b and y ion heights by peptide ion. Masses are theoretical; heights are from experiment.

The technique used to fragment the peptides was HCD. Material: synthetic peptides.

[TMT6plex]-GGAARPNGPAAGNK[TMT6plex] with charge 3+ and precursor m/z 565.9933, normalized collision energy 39
287.192 9 b1
321.698 29 b5++
344.213 12 b2
376.276 29 y1
393.737 20 y6++
415.250 27 b3
422.248 6 y7++
427.246 15 b7++
455.756 16 b8++
486.287 34 b4
490.319 20 y2
527.796 10 y9++
539.801 12 b10++
547.340 100 y3
575.320 11 b11++
603.831 13 b12++
605.846 4 y10++
618.377 62 y4
642.388 13 b5
660.852 21 b13++
689.414 26 y5
705.394 11 y13++
786.467 38 y6
843.489 20 y7
853.484 6 b7
1054.584 20 y9

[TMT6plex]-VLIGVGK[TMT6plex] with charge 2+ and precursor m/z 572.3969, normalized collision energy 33
329.239 83 b1
376.276 13 y1
433.297 39 y2
442.323 75 b2
532.366 14 y3
555.407 57 b3
589.387 100 y4
612.428 19 b4
702.471 54 y5
711.497 25 b5
768.518 8 b6
815.555 87 y6

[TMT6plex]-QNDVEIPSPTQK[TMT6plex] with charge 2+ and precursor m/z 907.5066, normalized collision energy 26
358.229 11 b1
376.276 15 y1
472.272 5 b2
504.334 6 y2
587.299 43 b3
605.382 1 y3
686.367 12 b4
702.435 18 y4
789.467 5 y5
815.410 42 b5
886.520 100 y6
928.494 76 b6
999.604 19 y7
1025.547 2 b7
1112.578 9 b8
1128.646 11 y8
1227.715 25 y9
1342.742 3 y10
1438.738 5 b11
1456.785 8 y11

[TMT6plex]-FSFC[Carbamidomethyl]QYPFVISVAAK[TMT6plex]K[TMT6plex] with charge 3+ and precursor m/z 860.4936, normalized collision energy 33
367.270 3 y2++
376.276 36 y1
377.239 20 b1
402.789 7 y3++
438.308 13 y4++
464.271 21 b2
487.842 10 y5++
531.358 21 y6++
587.900 16 y7++
611.339 35 b3
637.434 7 y8++
710.968 2 y9++
733.534 20 y2
759.495 28 y10++
771.370 33 b4
841.026 8 y11++
875.608 55 y4
899.428 98 b5
905.056 2 y12++
974.676 21 y5
985.071 4 y13++
1058.605 1 y14++
1061.708 58 y6
1062.492 100 b6
1102.121 5 y15++
1102.603 9 b15++
1174.792 37 y7
1273.861 10 y8
1306.613 19 b8
1405.681 11 b9
1420.929 6 y9
1517.982 27 y10
1605.797 2 b11
1681.045 3 y11
1704.866 1 b12
1775.903 1 b13

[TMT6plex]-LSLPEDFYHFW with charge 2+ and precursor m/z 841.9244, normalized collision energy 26
205.097 2 y1
343.254 4 b1
352.166 8 y2
430.286 3 b2
489.224 18 y3
543.370 10 b3
666.345 100 b9++
739.880 72 b10++
769.466 4 b5
799.356 8 y5
884.493 26 b6
914.383 2 y6
1031.561 26 b7
1140.479 7 y8
1194.624 79 b8
1331.683 8 b9
1340.595 3 y10

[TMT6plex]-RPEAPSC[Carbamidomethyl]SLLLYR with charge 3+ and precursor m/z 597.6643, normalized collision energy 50
175.119 100 y1
193.639 10 b1++
242.166 3 b2++
306.687 54 b3++
338.182 21 y2
342.206 15 b4++
386.271 25 b1
390.732 12 b5++
434.248 23 b6++
451.266 19 y3
483.324 5 b2
514.263 22 b7++
557.779 15 b8++
564.350 19 y4
612.367 25 b3
677.434 9 y5
683.404 8 b4
764.466 13 y6
867.489 6 b6
924.497 7 y7
1011.529 10 y8
1027.519 2 b7
1108.582 7 y9
1114.551 6 b8
1179.619 2 y10

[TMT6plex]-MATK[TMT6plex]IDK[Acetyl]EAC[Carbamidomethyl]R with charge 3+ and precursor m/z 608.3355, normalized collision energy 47
175.119 93 y1
335.150 15 y2
361.211 62 b1
406.187 61 y3
432.248 34 b2
445.780 33 b4++
502.322 9 b5++
533.295 20 b3
535.229 15 y4
559.836 76 b6++
644.889 13 b7++
696.379 3 y9++
705.335 100 y5
709.410 10 b8++
731.898 5 y10++
820.362 15 y6
933.446 9 y7